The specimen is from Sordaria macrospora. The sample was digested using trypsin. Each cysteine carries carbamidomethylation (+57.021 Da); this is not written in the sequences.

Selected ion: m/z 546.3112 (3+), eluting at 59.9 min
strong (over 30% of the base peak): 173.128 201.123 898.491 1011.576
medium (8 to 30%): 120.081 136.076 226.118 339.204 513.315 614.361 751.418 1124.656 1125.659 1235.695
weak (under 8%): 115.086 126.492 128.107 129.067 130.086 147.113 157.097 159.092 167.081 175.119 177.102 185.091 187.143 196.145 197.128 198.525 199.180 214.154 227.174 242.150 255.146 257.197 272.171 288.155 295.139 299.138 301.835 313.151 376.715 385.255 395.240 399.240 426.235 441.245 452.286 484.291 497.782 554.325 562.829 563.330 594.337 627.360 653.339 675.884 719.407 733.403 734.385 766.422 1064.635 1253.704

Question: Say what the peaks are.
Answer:
175.12  y1 +R
272.17  y2 +P
385.26  y3 +L
513.32  y4 +Q
614.36  y5 +T
751.42  y6 +H
898.49  y7 +F
1011.58  y8 +I
1124.66  y9 +I
562.83  y9^2
201.12  b2 +SL
288.16  b3 +S
255.15  y2-17
733.40  y6-18
497.78  y8-17^2
1235.70  y10-17
173.13  a2
157.10  int SP-28
167.08  int SP-18
185.09  int SP
199.18  int II-28
214.15  int QI-28
226.12  int PQ
227.17  int II
242.15  int QI
295.14  int SPQ-18
313.15  int SPQ
339.20  int PQI
426.24  int LSPQ
452.29  int PQII
120.08  imm(F)
1125.66  y9 isotope

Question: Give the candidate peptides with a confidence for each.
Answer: SLSPQIIFHTQLPR [very high]